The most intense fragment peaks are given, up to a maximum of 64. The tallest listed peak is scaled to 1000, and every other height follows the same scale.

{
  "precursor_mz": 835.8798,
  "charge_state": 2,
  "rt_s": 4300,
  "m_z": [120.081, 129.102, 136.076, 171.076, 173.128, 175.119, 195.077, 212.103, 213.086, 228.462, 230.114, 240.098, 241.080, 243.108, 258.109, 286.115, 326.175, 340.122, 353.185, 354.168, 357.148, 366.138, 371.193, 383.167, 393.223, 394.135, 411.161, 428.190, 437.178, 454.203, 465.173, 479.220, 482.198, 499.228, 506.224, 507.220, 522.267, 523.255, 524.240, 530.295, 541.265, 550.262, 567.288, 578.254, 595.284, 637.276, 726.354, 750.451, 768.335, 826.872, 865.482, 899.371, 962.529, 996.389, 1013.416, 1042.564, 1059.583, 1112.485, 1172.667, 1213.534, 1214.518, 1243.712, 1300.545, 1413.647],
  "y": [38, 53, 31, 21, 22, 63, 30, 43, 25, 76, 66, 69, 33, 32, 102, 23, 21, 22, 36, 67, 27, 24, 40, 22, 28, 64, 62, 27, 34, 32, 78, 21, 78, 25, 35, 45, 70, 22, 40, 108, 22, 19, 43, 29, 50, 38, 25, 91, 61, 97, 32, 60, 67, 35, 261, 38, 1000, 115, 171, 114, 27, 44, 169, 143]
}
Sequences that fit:
* QELSTVNMMDEFAR - 99%
Modified residues: none
Monoisotopic mass: 1669.7440 Da
Mass error: +0.6 ppm
Bonds covered: 10 of 13
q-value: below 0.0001
Protein match: Guided entry of tail-anchored proteins factor 1 (GET1, O00258)
Organism: Homo sapiens
Neutral mass: 1669.745 Da
Order not shown by the fragments: Q1-E2, M9-D10, F12-A13
Peak annotations: 175.12 -> y1 | 393.22 -> y3 | 522.27 -> y4 | 768.34 -> y6 | 899.37 -> y7 | 1013.42 -> y8 | 1112.49 -> y9 | 1213.53 -> y10 | 1413.65 -> y12 | 258.11 -> b2 | 371.19 -> b3 | 996.39 -> y8-NH3 | 240.10 -> b2-H2O | 241.08 -> b2-NH3 | 353.19 -> b3-H2O | 354.17 -> b3-NH3 | 541.27 -> b5-H2O | 230.11 -> a2 | 826.87 -> p-H2O²⁺ | 120.08 -> immonium F
Probably mixed in: AANNGALPPDLSYIVR (2+, m/z 835.95): 428.19 -> b5 | 499.23 -> b6 | 750.45 -> y6 | 865.48 -> y7 | 962.53 -> y8 | 1059.58 -> y9 | 1172.67 -> y10 | 1243.71 -> y11

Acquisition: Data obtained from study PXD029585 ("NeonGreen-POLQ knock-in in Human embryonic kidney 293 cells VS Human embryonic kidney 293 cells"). Organism(s): Homo sapiens. Sample conditions: strain: HEK-293T; material: nuclear extract; extract: mNeonGreen-Trap immunoprecipitation. The proteins were cleaved with trypsin. The measurements used Orbitrap Exploris 480 as the mass spectrometer and HCD for fragmentation.